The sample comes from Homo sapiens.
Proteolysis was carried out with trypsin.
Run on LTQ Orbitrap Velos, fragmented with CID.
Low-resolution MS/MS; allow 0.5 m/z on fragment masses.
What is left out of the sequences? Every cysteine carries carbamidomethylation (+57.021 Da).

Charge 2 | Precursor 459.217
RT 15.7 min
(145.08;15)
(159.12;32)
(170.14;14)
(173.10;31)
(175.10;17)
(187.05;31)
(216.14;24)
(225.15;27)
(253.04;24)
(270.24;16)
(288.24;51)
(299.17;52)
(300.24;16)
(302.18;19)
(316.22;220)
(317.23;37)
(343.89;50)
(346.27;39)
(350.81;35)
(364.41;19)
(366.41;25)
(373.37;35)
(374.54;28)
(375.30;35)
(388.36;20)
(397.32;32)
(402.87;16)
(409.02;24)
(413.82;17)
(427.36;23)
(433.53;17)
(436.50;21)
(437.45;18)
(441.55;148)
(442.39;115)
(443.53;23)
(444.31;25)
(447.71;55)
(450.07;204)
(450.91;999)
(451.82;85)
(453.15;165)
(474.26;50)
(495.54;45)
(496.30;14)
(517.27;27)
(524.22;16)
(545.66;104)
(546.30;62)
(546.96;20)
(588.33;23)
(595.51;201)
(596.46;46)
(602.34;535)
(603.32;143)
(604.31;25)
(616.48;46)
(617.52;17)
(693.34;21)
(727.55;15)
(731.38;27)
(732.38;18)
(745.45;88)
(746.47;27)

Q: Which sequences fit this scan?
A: WEGAQNGR
ID confidence: 0.99
Next best: none found

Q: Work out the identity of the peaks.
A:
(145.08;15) [n/a]
(159.12;32) [n/a]
(170.14;14) [n/a]
(173.10;31) [n/a]
(175.10;17) [n/a]
(187.05;31) [n/a]
(216.14;24) [n/a]
(225.15;27) [n/a]
(253.04;24) [n/a]
(270.24;16) [n/a]
(288.24;51) [a2]
(299.17;52) [n/a]
(300.24;16) [n/a]
(302.18;19) [n/a]
(316.22;220) [b2]
(317.23;37) [n/a]
(343.89;50) [n/a]
(346.27;39) [y3]
(350.81;35) [n/a]
(364.41;19) [n/a]
(366.41;25) [n/a]
(373.37;35) [b3]
(374.54;28) [n/a]
(375.30;35) [n/a]
(388.36;20) [n/a]
(397.32;32) [n/a]
(402.87;16) [n/a]
(409.02;24) [n/a]
(413.82;17) [n/a]
(427.36;23) [n/a]
(433.53;17) [n/a]
(436.50;21) [n/a]
(437.45;18) [n/a]
(441.55;148) [n/a]
(442.39;115) [n/a]
(443.53;23) [n/a]
(444.31;25) [b4]
(447.71;55) [n/a]
(450.07;204) [precursor-H2O²⁺]
(450.91;999) [n/a]
(451.82;85) [n/a]
(453.15;165) [n/a]
(474.26;50) [y4]
(495.54;45) [n/a]
(496.30;14) [n/a]
(517.27;27) [n/a]
(524.22;16) [n/a]
(545.66;104) [n/a]
(546.30;62) [n/a]
(546.96;20) [n/a]
(588.33;23) [n/a]
(595.51;201) [n/a]
(596.46;46) [n/a]
(602.34;535) [y6]
(603.32;143) [y6 isotope]
(604.31;25) [n/a]
(616.48;46) [n/a]
(617.52;17) [n/a]
(693.34;21) [n/a]
(727.55;15) [n/a]
(731.38;27) [y7]
(732.38;18) [n/a]
(745.45;88) [n/a]
(746.47;27) [n/a]

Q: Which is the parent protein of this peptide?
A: Polymeric immunoglobulin receptor (PIGR, P01833), residues 387 to 394.

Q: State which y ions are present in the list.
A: y3, y4, y6 and y7.

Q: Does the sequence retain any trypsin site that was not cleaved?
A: The peptide contains none.